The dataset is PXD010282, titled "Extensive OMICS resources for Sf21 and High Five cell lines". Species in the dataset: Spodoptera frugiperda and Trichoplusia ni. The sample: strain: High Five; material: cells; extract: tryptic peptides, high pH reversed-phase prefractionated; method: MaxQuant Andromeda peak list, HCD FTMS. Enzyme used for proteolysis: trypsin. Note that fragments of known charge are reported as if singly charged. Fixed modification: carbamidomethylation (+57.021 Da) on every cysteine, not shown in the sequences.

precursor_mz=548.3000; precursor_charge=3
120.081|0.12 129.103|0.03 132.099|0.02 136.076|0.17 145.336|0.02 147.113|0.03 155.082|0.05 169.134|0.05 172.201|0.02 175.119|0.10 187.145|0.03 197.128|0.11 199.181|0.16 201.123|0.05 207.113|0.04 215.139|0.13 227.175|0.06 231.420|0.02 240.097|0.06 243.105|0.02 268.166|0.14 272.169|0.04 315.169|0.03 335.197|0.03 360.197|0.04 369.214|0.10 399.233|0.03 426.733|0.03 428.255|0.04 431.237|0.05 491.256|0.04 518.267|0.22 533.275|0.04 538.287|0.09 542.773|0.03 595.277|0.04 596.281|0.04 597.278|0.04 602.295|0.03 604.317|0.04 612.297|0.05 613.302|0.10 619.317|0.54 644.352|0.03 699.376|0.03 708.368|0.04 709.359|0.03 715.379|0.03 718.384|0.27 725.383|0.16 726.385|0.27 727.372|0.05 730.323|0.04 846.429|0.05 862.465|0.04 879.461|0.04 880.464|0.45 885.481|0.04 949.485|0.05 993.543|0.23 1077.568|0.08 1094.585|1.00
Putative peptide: ILNSLQQQVTSAGQR (very high, 99%)
Mods: none; Formula: C68H119N23O24; Precursor error: -1.0 ppm; Matched intensity: 25%; Bond coverage: 7 of 14; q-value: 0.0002; Organism: Trichoplusia ni; Neutral mass: 1641.878 Da
Fragment annotation: {"175.119": "y1", "360.197": "y3", "431.237": "y4", "518.267": "y5", "619.317": "y6", "718.384": "y7", "227.175": "b2", "602.295": "y6-NH3", "542.773": "y10-H2O 2+", "199.181": "a2", "315.169": "int. LNS"}